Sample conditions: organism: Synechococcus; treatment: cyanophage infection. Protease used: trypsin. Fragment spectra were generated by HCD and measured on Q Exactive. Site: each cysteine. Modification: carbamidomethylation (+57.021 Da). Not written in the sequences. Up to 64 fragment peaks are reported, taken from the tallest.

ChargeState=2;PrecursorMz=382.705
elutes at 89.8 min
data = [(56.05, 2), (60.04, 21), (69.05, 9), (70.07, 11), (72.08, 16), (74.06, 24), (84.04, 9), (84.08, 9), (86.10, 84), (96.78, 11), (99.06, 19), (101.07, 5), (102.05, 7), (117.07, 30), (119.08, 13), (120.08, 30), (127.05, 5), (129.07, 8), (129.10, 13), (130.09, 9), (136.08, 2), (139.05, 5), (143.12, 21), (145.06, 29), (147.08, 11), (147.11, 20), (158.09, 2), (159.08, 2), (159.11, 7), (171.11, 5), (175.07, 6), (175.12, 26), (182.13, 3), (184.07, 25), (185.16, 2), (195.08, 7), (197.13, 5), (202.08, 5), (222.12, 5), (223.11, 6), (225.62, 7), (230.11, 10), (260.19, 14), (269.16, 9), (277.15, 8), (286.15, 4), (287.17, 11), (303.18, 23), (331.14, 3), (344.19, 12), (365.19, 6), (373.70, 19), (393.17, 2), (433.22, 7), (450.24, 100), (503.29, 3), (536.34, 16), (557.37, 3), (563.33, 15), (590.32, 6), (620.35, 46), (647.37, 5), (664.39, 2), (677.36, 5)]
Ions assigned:
| m/z | ion |
|---|---|
| 175.12 | y1 |
| 303.18 | y2 |
| 450.24 | y3 |
| 563.33 | y4 |
| 620.35 | y5 |
| 145.06 | b2 |
| 202.08 | b3 |
| 158.09 | y1-NH3 |
| 286.15 | y2-NH3 |
| 433.22 | y3-NH3 |
| 127.05 | b2-H2O |
| 184.07 | b3-H2O |
| 117.07 | a2 |
| 373.70 | precursor-H2O++ |
| 143.12 | internal GL-CO |
| 171.11 | internal GL |
| 60.04 | imm S |
| 84.04 | imm Q-NH3 |
| 86.10 | imm L/I |
| 101.07 | imm Q |
| 120.08 | imm F |
Peptide: GSGLFQR (almost certain, 98%)
Elemental formula: C33H53N11O10
Theoretical neutral mass: 763.3977 Da
Explained intensity: 59%
Backbone bonds with an ion: 5 of 6
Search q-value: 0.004
Neutral mass: 763.395 Da